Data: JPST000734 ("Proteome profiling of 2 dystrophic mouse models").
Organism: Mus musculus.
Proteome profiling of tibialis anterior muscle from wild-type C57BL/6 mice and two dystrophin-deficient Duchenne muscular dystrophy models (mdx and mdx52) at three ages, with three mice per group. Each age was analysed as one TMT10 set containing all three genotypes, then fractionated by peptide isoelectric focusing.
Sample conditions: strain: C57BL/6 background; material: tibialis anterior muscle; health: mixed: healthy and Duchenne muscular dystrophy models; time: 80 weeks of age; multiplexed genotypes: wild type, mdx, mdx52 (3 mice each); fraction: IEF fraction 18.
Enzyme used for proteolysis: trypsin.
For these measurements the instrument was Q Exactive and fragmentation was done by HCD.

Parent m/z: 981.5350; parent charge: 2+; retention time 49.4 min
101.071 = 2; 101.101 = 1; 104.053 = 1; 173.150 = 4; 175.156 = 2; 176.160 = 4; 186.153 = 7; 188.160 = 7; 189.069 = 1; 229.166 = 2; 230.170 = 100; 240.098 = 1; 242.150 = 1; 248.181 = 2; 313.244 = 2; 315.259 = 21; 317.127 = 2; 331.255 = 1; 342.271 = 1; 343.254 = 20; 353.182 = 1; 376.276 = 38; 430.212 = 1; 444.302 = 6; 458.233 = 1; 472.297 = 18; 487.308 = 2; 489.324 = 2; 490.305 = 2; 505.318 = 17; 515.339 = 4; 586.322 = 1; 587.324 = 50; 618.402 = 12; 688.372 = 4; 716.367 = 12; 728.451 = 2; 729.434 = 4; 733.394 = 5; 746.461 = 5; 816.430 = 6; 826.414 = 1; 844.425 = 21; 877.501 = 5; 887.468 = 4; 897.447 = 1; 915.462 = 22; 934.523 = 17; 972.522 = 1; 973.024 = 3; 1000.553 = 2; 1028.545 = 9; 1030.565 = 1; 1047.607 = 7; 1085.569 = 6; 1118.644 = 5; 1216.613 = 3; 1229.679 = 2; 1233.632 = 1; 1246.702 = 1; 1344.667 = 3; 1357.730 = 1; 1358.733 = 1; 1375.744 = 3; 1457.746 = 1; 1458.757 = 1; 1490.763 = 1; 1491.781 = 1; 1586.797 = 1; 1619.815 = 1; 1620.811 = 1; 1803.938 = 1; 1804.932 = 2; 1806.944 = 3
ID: [+229.1629]-IEDEQALGMQLQ[+0.9840]K[+229.1629] [99%]
PTMs: a TMT 6/10/11-plex tag on the N-terminus, deamidation on Q12 and a TMT 6/10/11-plex tag on K13
Molecular formula: C79[13C]8H146N18[15N]2O28S
Theoretical neutral mass: 1961.0545 Da
Cleavages seen: 12 of 12
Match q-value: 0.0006
Observed mass: 1961.055 Da
Residues whose order the peaks leave open: none
Identified fragments: {"Imm-Q": 101.07, "Imm-M": 104.05, "int GM": 189.07, "intact tag": 230.17, "int QL": 242.15, "a1": 315.26, "int GMQ": 317.13, "b1": 343.25, "y1": 376.28, "int LGMQ": 430.21, "a2": 444.30, "b2": 472.30, "y2-18": 487.31, "y2": 505.32, "b3": 587.32, "y3": 618.40, "y10(2+)": 688.37, "b4": 716.37, "y4-18": 728.45, "y4-17": 729.43, "y4": 746.46, "a5": 816.43, "b5-18": 826.41, "b5": 844.43, "y5": 877.50, "a6": 887.47, "b6-18": 897.45, "b6": 915.46, "y6": 934.52, "precursor-18(2+)": 972.52, "precursor-17(2+)": 973.02, "a7": 1000.55, "b7": 1028.55, "y7": 1047.61, "b8": 1085.57, "y8": 1118.64, "b9": 1216.61, "y9-17": 1229.68, "y9": 1246.70, "b10": 1344.67, "y10-18": 1357.73, "y10-18 iso1": 1358.73, "y10": 1375.74, "b11": 1457.75, "b11 iso1": 1458.76, "y11": 1490.76, "b12": 1586.80, "y12": 1619.82, "y12 iso1": 1620.81}